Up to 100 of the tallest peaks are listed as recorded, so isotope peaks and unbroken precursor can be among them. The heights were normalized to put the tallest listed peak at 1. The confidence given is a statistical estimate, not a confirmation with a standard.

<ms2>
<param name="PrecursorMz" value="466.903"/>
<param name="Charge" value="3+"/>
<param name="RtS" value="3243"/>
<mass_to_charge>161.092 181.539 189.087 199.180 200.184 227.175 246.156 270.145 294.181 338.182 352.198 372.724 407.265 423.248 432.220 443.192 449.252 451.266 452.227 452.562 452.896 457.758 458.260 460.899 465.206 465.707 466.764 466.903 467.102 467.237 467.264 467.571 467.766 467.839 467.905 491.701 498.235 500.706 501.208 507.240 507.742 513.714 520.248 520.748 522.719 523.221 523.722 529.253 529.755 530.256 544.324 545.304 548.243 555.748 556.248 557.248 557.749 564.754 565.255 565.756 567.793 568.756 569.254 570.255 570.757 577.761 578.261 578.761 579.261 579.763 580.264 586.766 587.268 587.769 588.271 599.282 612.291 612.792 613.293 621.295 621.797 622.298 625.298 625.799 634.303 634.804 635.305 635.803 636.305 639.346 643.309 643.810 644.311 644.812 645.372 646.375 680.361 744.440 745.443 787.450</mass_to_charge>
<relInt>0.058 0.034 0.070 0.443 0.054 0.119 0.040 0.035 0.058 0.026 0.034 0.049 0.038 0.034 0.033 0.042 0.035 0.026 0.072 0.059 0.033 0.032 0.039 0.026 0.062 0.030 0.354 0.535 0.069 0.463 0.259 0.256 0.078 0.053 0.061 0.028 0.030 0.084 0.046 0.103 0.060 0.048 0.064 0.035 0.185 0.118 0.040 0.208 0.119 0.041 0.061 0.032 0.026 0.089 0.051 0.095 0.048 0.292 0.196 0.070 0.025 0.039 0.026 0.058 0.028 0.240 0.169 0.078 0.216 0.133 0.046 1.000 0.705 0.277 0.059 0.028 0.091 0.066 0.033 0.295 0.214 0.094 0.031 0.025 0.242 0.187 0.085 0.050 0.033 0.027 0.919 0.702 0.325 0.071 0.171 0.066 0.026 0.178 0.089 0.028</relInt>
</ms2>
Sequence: no confident match
Observed mass: 1397.687 Da

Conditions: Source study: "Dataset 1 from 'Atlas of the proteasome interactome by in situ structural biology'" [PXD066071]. The biological source of the sample is Homo sapiens. In situ photo-crosslinking (SDA, UV) of HCT116 cells with a tagged proteasome subunit, followed by pull-down and crosslinking mass spectrometry to map proteasome interactions. These runs are size-exclusion fractions of enriched crosslinked peptides from the 26S proteasome, measured with a BoxCar method. Cells crosslinked with SDA and UV, streptavidin pull-down, TEV elution, digestion; peptides fractionated by size exclusion (Superdex 30) then SCX; Orbitrap Eclipse, BoxCar acquisition, optional FAIMS. Digestion: trypsin. Run on Orbitrap Eclipse.